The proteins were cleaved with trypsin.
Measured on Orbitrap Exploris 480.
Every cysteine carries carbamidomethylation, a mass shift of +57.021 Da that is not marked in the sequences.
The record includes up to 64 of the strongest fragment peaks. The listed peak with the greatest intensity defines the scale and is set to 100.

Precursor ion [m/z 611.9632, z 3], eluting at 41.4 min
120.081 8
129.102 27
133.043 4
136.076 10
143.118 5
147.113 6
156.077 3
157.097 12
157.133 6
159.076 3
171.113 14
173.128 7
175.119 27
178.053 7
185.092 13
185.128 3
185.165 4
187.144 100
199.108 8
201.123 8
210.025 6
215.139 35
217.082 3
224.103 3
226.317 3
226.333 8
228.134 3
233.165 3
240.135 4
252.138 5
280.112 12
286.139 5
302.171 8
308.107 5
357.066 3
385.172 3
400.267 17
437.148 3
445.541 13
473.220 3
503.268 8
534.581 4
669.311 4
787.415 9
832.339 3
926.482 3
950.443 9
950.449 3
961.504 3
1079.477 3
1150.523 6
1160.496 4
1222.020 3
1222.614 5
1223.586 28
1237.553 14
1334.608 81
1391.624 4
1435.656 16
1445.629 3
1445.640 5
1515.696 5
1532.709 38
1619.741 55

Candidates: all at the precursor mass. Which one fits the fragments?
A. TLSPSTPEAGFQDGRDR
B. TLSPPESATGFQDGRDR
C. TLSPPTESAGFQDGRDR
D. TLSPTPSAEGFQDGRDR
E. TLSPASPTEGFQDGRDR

Choice D (TLSPTPSAEGFQDGRDR). b and y ions matched to peaks: 10 for A, 9 for B, 10 for C, 13 for D and 10 for E.

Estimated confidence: firm
Fragment matches:
120.081: imm. F
157.097: int. SP-CO
159.076: int. SA
171.113: int. PT-CO
173.128: int. LS-CO
175.119: y1
185.092: int. SP
187.144: a2
199.108: int. PT
201.123: int. LS
215.139: b2
252.138: y4++
286.139: int. SPT
302.171: b3
385.172: int. PSAE
503.268: y4
950.443: y8
1079.477: y9
1150.523: y10
1237.553: y11
1334.608: y12
1435.656: y13
1532.709: y14
1619.741: y15